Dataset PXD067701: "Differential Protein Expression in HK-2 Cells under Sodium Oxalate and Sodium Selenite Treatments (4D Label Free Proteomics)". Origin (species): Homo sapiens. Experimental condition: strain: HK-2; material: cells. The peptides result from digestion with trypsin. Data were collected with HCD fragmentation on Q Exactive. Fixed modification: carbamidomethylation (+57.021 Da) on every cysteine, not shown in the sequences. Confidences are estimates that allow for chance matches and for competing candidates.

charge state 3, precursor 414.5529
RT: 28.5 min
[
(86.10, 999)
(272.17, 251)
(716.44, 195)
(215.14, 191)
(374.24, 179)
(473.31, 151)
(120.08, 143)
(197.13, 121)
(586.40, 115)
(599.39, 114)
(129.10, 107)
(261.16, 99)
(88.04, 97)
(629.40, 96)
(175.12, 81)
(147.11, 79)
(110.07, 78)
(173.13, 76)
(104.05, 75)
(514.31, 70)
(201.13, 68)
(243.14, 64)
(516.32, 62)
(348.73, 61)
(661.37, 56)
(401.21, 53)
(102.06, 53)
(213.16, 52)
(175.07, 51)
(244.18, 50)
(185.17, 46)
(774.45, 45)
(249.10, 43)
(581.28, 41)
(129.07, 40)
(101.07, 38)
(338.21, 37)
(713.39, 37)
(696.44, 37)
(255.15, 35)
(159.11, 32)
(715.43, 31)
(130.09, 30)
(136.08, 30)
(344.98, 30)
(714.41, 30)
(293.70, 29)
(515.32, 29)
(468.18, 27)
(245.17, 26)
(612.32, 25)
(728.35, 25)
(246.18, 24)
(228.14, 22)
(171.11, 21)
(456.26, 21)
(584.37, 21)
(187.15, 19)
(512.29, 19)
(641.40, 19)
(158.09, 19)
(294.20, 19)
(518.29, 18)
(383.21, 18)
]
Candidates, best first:
#1 DSQHLFIEPR [very strong]
Mods: none; Molecular formula: C55H84N16O17; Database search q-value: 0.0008; Protein match: Gem-associated protein 5 (GEMIN5, Q8TEQ6); Organism: Homo sapiens; Order taken from the database: D1-Q3
Marked peaks:
[
(86.10, 999) [imm L/I]
(272.17, 251) [y2]
(716.44, 195) [?]
(215.14, 191) [?]
(374.24, 179) [internal LFI]
(473.31, 151) [?]
(120.08, 143) [imm F]
(197.13, 121) [?]
(586.40, 115) [?]
(599.39, 114) [?]
(129.10, 107) [?]
(261.16, 99) [internal LF]
(88.04, 97) [a1]
(629.40, 96) [?]
(175.12, 81) [y1]
(147.11, 79) [?]
(110.07, 78) [imm H]
(173.13, 76) [?]
(104.05, 75) [?]
(514.31, 70) [y4]
(201.13, 68) [?]
(243.14, 64) [?]
(516.32, 62) [?]
(348.73, 61) [?]
(661.37, 56) [y5]
(401.21, 53) [y3]
(102.06, 53) [imm E]
(213.16, 52) [?]
(175.07, 51) [a2]
(244.18, 50) [?]
(185.17, 46) [?]
(774.45, 45) [y6]
(249.10, 43) [?]
(581.28, 41) [b5]
(129.07, 40) [?]
(101.07, 38) [imm Q]
(338.21, 37) [?]
(713.39, 37) [?]
(696.44, 37) [?]
(255.15, 35) [y2-NH3]
(159.11, 32) [?]
(715.43, 31) [?]
(130.09, 30) [?]
(136.08, 30) [?]
(344.98, 30) [?]
(714.41, 30) [?]
(293.70, 29) [?]
(515.32, 29) [?]
(468.18, 27) [b4]
(245.17, 26) [?]
(612.32, 25) [?]
(728.35, 25) [b6]
(246.18, 24) [?]
(228.14, 22) [?]
(171.11, 21) [?]
(456.26, 21) [y7++]
(584.37, 21) [?]
(187.15, 19) [?]
(512.29, 19) [?]
(641.40, 19) [?]
(158.09, 19) [y1-NH3]
(294.20, 19) [?]
(518.29, 18) [?]
(383.21, 18) [y3-H2O]
]